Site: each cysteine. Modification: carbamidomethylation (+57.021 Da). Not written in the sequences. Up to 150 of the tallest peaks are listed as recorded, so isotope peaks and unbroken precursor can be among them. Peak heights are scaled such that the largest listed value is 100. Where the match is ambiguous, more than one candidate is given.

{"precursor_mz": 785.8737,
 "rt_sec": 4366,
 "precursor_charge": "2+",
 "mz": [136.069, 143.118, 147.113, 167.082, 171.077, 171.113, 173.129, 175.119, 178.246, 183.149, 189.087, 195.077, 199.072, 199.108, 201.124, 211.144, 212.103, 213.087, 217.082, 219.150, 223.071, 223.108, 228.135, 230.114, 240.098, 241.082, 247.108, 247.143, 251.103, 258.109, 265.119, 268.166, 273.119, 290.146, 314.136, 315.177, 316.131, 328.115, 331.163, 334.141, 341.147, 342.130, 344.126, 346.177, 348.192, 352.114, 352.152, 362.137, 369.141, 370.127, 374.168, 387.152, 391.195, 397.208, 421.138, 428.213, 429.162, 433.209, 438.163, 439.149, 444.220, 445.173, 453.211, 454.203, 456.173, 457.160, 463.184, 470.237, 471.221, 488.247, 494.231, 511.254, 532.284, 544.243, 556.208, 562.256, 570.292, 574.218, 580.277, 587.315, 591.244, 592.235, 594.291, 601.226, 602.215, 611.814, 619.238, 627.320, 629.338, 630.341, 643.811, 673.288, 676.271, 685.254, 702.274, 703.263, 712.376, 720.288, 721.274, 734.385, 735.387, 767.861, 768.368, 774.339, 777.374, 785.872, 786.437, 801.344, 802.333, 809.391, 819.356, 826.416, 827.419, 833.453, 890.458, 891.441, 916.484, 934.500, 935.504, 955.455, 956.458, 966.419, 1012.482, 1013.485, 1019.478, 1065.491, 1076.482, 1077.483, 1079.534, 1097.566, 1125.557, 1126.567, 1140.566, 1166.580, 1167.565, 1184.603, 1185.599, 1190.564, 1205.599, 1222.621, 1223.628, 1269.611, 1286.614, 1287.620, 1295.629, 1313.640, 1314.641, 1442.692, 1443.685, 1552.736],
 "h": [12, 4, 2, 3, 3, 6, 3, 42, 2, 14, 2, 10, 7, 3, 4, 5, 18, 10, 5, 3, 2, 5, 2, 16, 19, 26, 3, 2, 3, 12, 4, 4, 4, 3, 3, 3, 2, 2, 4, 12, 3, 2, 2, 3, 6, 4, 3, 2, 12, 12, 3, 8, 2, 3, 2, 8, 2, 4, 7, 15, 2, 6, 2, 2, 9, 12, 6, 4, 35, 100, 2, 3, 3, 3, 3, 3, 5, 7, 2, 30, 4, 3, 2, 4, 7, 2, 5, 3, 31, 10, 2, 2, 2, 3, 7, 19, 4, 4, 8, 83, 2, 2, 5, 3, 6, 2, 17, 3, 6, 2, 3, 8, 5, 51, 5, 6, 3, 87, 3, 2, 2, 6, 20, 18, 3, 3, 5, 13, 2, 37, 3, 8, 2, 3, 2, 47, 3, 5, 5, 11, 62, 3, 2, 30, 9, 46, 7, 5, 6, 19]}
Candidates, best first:
1) QEESYTVFVPTDR - 99%
Modified residues: none
Theoretical neutral mass: 1569.7311 Da
Mass error: +1.1 ppm
Bond coverage: 12 of 12
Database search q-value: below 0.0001
Annotation: 171.113 internal PT-CO, 173.129 internal TV-CO, 175.119 y1, 189.087 internal ES-CO, 199.072 internal ES-H2O, 199.108 internal PT, 201.124 internal TV, 217.082 internal ES, 219.150 internal VF-CO, 223.108 internal SY-CO, 230.114 a2, 240.098 b2-H2O, 241.082 b2-NH3, 247.108 internal YT-H2O, 247.143 internal VF, 251.103 internal SY, 258.109 b2, 265.119 internal YT, 273.119 y2-NH3, 290.146 y2, 314.136 internal PTD, 334.141 internal SYT-H2O, 348.192 internal TVF, 352.152 internal SYT, 369.141 b3-H2O, 370.127 b3-NH3, 374.168 y3-NH3, 387.152 b3, 391.195 y3, 456.173 b4-H2O, 457.160 b4-NH3, 470.237 y4-H2O, 471.221 y4-NH3, 488.247 y4, 511.254 internal YTVF, 570.292 y5-NH3, 587.315 y5, 619.238 b5-H2O, 720.288 b6-H2O, 721.274 b6-NH3, 734.385 y6, 735.387 y6 isotope, 785.872 precursor++, 819.356 b7-H2O, 833.453 y7, 916.484 y8-H2O, 934.500 y8, 935.504 y8 isotope, 966.419 b8-H2O, 1065.491 b9-H2O, 1097.566 y9, 1166.580 y10-H2O, 1167.565 y10-NH3, 1184.603 y10, 1185.599 y10 isotope, 1295.629 y11-H2O, 1313.640 y11, 1314.641 y11 isotope, 1442.692 y12, 1443.685 y12 isotope

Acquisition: Experimental condition: organism: Cuerna striata; material: spermatostyles (pooled from several males); extract: SDS-PAGE gel slice, in-gel tryptic digest; fraction: gel slice 3. Proteolytic enzyme: trypsin. The peptides were measured on Orbitrap Fusion Lumos.